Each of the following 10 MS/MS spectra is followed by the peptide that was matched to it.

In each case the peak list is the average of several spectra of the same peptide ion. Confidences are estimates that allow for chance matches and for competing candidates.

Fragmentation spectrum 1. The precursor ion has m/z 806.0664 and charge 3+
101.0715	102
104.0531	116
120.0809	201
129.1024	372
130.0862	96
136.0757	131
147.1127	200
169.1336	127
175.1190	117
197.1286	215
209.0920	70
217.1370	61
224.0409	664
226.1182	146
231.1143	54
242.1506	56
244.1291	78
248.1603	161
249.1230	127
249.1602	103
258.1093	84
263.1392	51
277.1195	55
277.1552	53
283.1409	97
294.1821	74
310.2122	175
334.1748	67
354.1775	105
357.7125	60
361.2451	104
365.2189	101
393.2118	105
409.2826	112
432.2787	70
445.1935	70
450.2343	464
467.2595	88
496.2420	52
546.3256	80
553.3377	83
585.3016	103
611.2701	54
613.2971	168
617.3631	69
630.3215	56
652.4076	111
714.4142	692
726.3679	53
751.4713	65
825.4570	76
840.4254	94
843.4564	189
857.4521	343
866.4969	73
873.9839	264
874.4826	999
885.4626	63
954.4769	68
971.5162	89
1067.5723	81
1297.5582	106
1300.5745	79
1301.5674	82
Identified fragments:
mz,ion
147.1127,y1
248.1603,y2
361.2451,y3
432.2787,y4
546.3256,y5
617.3631,y6
714.4142,y7
357.7125,y7(2+)
843.4564,y8
971.5162,y9
244.1291,b2
553.3377,b5
652.4076,b6
751.4713,b7
866.4969,b8
1067.5723,b11
129.1024,y1-H2O
130.0862,y1-NH3
226.1182,b2-H2O
283.1409,int(PAN)
310.2122,int(PVI)
354.1775,int(PANA)
409.2826,int(PVIV)
467.2595,int(PANAL)
101.0715,immonium Q
104.0531,immonium M
Ranking: {"DKPVIVVDGSGM(ox)QCQEPANALTK": "99%"}
Intensity explained: 39%; Protein: Uncharacterized protein YibN (yibN, P0AG27); Residues: 94-116

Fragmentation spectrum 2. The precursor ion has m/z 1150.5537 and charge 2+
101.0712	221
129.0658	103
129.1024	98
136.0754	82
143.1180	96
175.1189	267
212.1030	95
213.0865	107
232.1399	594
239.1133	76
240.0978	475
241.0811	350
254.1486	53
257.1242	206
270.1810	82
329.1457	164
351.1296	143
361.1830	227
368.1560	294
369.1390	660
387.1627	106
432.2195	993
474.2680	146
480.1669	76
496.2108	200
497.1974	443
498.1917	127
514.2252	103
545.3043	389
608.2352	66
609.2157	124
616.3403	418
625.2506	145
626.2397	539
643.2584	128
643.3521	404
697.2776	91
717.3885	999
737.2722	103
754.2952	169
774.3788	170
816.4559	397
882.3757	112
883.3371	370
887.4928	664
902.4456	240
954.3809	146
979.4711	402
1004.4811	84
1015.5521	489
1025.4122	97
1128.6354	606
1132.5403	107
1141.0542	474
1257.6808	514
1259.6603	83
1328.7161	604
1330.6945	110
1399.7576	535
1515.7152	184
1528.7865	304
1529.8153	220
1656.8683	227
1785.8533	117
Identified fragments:
mz,ion
175.1189,y1
232.1399,y2
361.1830,y3
432.2195,y4
545.3043,y5
616.3403,y6
717.3885,y7
816.4559,y8
887.4928,y9
1015.5521,y10
1128.6354,y11
1257.6808,y12
1328.7161,y13
1399.7576,y14
1528.7865,y15
514.2252,b4
240.0978,b2-H2O
241.0811,b2-NH3
368.1560,b3-H2O
369.1390,b3-NH3
496.2108,b4-H2O
497.1974,b4-NH3
625.2506,b5-H2O
626.2397,b5-NH3
754.2952,b6-H2O
883.3371,b7-H2O
954.3809,b8-H2O
1025.4122,b9-H2O
101.0712,a1
257.1242,int(QQ)
1529.8153,y15 isotope
Ranking: {"QEQQEQ(deam)EAAELQAVTAIAEGR": "90%"}
Intensity explained: 73%; Protein: DNA-directed RNA polymerase subunit omega (rpoZ, P0A800); Residues: 70-90

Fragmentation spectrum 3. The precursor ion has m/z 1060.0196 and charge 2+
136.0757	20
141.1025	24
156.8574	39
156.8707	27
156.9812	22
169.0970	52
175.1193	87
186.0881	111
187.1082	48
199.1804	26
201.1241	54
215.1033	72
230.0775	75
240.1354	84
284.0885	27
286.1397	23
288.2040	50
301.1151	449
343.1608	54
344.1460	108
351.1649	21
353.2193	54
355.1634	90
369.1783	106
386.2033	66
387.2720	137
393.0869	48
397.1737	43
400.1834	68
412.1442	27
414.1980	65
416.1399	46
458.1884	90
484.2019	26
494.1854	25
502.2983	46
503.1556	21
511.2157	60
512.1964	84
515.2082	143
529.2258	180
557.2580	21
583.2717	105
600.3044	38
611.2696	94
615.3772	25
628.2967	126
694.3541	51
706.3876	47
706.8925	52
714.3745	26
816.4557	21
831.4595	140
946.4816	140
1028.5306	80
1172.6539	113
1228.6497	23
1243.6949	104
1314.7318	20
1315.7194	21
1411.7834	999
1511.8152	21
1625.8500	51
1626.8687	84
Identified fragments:
mz,ion
175.1193,y1
288.2040,y2
387.2720,y3
502.2983,y4
615.3772,y5
831.4595,y7
946.4816,y8
1172.6539,y10
1243.6949,y11
1314.7318,y12
1411.7834,y13
706.3876,y13(2+)
186.0881,b2
301.1151,b3
414.1980,b4
284.0885,b3-NH3
397.1737,b4-NH3
386.2033,a4
141.1025,int(PA-CO)
169.0970,int(PA)
187.1082,int(DV-CO)
215.1033,int(DV)
230.0775,int(ND)
240.1354,int(PAA)
343.1608,int(NDI)
353.2193,int(PAAL)
706.8925,y13(2+) isotope
1315.7194,y12 isotope
Ranking: {"ANDID(ph)VPAALIDSEIDVLR": "99%"}
Intensity explained: 60%; Protein: Trigger factor (tig, P0A850); Residues: 297-315

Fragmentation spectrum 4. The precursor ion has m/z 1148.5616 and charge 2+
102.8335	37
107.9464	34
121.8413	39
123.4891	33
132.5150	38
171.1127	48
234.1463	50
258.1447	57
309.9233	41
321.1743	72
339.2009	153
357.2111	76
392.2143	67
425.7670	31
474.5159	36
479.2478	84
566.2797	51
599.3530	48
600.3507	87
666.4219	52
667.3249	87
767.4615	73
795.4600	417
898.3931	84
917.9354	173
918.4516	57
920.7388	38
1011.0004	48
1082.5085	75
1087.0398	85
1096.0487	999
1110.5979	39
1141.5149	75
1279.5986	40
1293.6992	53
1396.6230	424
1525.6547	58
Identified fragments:
mz,ion
234.1463,y2
321.1743,y3
392.2143,y4
479.2478,y5
566.2797,y6
667.3249,y7
898.3931,y9
1082.5085,y11
1396.6230,y14
1525.6547,y15
171.1127,b2
258.1447,b3
357.2111,b4
1011.0004,y19-H2O(2+)
339.2009,b4-H2O
Ranking: {"GLSVLM(cam)LEAQDLAC(cam)ATSSASSK": "98%"}
Intensity explained: 36%; Protein: Aerobic glycerol-3-phosphate dehydrogenase (glpD, P13035); Residues: 26-47

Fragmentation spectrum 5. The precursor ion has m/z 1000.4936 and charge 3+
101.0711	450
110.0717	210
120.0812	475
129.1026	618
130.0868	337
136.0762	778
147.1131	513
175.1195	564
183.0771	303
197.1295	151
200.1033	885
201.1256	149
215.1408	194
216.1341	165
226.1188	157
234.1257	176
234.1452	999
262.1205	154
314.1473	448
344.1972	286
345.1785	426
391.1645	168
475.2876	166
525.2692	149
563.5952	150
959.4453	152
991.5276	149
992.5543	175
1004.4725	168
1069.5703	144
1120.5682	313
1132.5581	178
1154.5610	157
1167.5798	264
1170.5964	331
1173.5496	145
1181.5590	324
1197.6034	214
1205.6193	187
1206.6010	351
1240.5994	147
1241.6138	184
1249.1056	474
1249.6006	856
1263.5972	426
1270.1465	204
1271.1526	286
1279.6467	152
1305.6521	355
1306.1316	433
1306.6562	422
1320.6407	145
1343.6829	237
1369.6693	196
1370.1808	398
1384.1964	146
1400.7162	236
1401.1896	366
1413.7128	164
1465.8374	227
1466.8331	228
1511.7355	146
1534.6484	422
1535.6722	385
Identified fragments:
mz,ion
147.1131,y1
234.1452,y2
475.2876,y4
992.5543,y9
1465.8374,y13
1120.5682,y19(2+)
1205.6193,y21(2+)
1270.1465,y22(2+)
1343.6829,y23(2+)
1400.7162,y24(2+)
200.1033,b2
314.1473,b3
959.4453,b9
1534.6484,b13
1004.4725,b17(2+)
1181.5590,b21(2+)
129.1026,y1-H2O
130.0868,y1-NH3
216.1341,y2-H2O
344.1972,y3-H2O
345.1785,y3-NH3
183.0771,b2-NH3
234.1257,int(NF-CO)
262.1205,int(NF)
391.1645,int(NFE)
101.0711,immonium Q
120.0812,immonium F
136.0762,immonium Y
1466.8331,y13 isotope
1535.6722,b13 isotope
Ranking: {"AQNFEAVAQYQFDFGLRPSVAYLQSK with a sodium ion in place of a proton (+21.982 Da) (unlocalised)": "90%"}
Protein: Putative outer membrane porin protein NmpC (nmpC, P21420); Residues: 276-301

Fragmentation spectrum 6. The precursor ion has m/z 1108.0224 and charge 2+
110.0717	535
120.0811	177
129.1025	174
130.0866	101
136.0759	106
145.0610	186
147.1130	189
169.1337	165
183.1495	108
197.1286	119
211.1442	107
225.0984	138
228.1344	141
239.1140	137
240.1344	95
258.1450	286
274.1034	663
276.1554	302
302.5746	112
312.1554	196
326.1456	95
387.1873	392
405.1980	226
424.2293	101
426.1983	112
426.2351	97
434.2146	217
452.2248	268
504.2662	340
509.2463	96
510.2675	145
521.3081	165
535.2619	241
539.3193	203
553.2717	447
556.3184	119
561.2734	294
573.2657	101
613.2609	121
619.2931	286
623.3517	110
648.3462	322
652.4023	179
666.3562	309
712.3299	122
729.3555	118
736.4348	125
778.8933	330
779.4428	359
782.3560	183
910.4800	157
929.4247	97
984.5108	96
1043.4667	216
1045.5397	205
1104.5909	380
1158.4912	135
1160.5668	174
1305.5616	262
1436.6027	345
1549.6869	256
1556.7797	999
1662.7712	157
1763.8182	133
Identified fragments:
mz,ion
147.1130,y1
276.1554,y2
405.1980,y3
504.2662,y4
619.2931,y5
782.3560,y6
929.4247,y7
1043.4667,y8
1158.4912,y9
1305.5616,y10
1436.6027,y11
1549.6869,y12
1662.7712,y13
1763.8182,y14
228.1344,b2
452.2248,b4
553.2717,b5
666.3562,b6
779.4428,b7
910.4800,b8
129.1025,y1-H2O
130.0866,y1-NH3
258.1450,y2-H2O
387.1873,y3-H2O
434.2146,b4-H2O
535.2619,b5-H2O
648.3462,b6-H2O
424.2293,a4
225.0984,int(SH)
239.1140,int(HT)
326.1456,int(SHT)
110.0717,immonium H
120.0811,immonium F
136.0759,immonium Y
Ranking: {"(carb)-ALSHTLLMFDNFYDVEEK": "99%"}
Intensity explained: 56%; Protein: Aconitate hydratase B (acnB, P36683); Residues: 118-135

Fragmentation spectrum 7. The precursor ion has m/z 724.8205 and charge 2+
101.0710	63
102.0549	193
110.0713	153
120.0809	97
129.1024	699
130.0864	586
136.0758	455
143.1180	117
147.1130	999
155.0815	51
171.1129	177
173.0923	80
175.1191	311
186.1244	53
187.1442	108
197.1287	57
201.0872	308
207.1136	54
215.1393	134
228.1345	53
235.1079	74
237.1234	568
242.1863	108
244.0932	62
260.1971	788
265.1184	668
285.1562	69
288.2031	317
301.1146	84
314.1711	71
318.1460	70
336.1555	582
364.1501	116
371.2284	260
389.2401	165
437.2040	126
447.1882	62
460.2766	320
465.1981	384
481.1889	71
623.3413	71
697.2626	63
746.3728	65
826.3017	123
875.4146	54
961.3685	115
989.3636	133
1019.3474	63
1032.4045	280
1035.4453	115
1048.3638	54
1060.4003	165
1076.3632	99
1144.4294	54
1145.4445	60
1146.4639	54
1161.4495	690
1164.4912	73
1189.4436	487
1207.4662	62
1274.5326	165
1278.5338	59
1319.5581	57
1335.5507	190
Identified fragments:
mz,ion
147.1130,y1
260.1971,y2
389.2401,y3
460.2766,y4
623.3413,y5
875.4146,y7
1035.4453,y8
1164.4912,y9
1278.5338,y10
1335.5507,y11
171.1129,b2
285.1562,b3
826.3017,b7
989.3636,b8
1060.4003,b9
1189.4436,b10
129.1024,y1-H2O
130.0864,y1-NH3
242.1863,y2-H2O
371.2284,y3-H2O
143.1180,a2
961.3685,a8
1032.4045,a9
1161.4495,a10
173.0923,int(AE-CO)
201.0872,int(AE)
207.1136,int(YA-CO)
235.1079,int(YA)
237.1234,int(TY-CO)
244.0932,int(NE)
265.1184,int(TY)
301.1146,int(GNE)
314.1711,int(AEL)
318.1460,int(TYA-H2O)
336.1555,int(TYA)
364.1501,int(YAE)
465.1981,int(TYAE)
102.0549,immonium E
136.0758,immonium Y
Ranking: {"LGNEC(cam)ETYAELK and a sodium ion in place of a proton (+21.982 Da), position not fixed by the fragments": "99%"}
Protein: Maltoporin (lamB, P02943); Residues: 59-70

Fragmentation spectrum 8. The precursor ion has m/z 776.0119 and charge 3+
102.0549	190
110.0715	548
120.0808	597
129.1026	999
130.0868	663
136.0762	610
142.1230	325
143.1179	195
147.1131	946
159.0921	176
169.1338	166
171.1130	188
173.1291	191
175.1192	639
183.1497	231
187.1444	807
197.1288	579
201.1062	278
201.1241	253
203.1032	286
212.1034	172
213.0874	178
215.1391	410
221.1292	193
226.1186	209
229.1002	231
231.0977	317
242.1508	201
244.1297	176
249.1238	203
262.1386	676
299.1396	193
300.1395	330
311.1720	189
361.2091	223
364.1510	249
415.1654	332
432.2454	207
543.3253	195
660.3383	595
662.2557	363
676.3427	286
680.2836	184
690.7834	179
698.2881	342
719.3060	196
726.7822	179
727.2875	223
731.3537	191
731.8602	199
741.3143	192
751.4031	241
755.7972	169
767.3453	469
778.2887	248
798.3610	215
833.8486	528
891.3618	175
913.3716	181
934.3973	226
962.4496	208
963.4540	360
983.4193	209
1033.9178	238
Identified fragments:
mz,ion
147.1131,y1
262.1386,y2
361.2091,y3
432.2454,y4
660.3383,y6
215.1391,b2
833.8486,b13(2+)
983.4193,b16(2+)
129.1026,y1-H2O
130.0868,y1-NH3
244.1297,y2-H2O
197.1288,b2-H2O
187.1444,a2
300.1395,int(PMA)
364.1510,int(SEF)
102.0549,immonium E
110.0715,immonium H
120.0808,immonium F
159.0921,immonium W
Ranking: {"ITESEFLWQHNQDPMAVDK and a potassium ion in place of a proton (+37.956 Da), position not fixed by the fragments": "90%"}
Protein: Transaldolase B (talB, P0A870); Residues: 276-294

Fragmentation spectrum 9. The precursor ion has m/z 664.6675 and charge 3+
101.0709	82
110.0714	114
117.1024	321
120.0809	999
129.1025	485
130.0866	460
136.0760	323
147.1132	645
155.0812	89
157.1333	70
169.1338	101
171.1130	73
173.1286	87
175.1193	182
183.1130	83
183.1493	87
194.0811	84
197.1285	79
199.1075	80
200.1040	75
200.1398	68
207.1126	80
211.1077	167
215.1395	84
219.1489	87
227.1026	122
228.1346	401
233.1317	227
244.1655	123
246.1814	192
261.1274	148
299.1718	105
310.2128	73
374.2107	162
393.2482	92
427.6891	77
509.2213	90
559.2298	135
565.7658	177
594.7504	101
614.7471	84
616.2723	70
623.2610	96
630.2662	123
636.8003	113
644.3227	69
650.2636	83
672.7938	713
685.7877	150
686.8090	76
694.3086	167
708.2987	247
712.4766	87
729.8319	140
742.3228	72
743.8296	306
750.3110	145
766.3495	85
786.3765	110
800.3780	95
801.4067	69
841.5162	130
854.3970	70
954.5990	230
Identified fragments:
mz,ion
147.1132,y1
246.1814,y2
393.2482,y3
197.1285,y3(2+)
228.1346,b2
299.1718,b3
129.1025,y1-H2O
130.0866,y1-NH3
211.1077,b2-NH3
616.2723,b6-H2O
200.1398,a2
374.2107,int(PIY)
101.0709,immonium Q
120.0809,immonium F
136.0760,immonium Y
Ranking: {"VQAYDGPIYIADAALFVK with a potassium ion in place of a proton (+37.956 Da) (unlocalised)": "90%"}
Protein: Bifunctional polyhydroxybutyrate synthase / ABC transporter periplasmic binding protein (ydcS, P76108); Residues: 182-199

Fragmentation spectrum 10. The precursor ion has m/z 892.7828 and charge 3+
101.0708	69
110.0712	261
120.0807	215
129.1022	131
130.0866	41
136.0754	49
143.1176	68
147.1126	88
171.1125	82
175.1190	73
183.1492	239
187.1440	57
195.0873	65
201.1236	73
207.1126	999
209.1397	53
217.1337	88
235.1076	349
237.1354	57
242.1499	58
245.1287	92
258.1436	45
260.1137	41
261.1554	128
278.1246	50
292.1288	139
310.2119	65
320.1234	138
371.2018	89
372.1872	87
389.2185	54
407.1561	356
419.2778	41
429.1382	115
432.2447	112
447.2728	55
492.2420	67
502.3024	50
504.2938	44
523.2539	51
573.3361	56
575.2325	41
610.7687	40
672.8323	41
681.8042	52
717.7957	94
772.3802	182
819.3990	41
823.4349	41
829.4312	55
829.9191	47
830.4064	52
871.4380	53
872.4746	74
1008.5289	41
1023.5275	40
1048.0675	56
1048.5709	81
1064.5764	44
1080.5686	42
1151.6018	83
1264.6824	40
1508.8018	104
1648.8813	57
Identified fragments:
mz,ion
147.1126,y1
261.1554,y2
389.2185,y3
502.3024,y4
573.3361,y5
872.4746,y8
235.1076,b2
292.1288,b3
407.1561,b4
1023.5275,b10
129.1022,y1-H2O
130.0866,y1-NH3
371.2018,y3-H2O
372.1872,y3-NH3
207.1126,a2
871.4380,prec-CH4SO(3+)
143.1176,int(GI-CO)
171.1125,int(GI)
195.0873,int(HG)
209.1397,int(VH-CO)
237.1354,int(VH)
242.1499,int(LQ)
310.2119,int(PLV)
320.1234,int(FGD)
447.2728,int(PLVH)
504.2938,int(PLVHG)
101.0708,immonium Q
110.0712,immonium H
120.0807,immonium F
Ranking: {"SFGDIPLVHGM(ox)PF(triox)VSGVGIEALQNK": "85%"}
Intensity explained: 62%

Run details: Origin (species): Escherichia coli. Acquired with HCD fragmentation.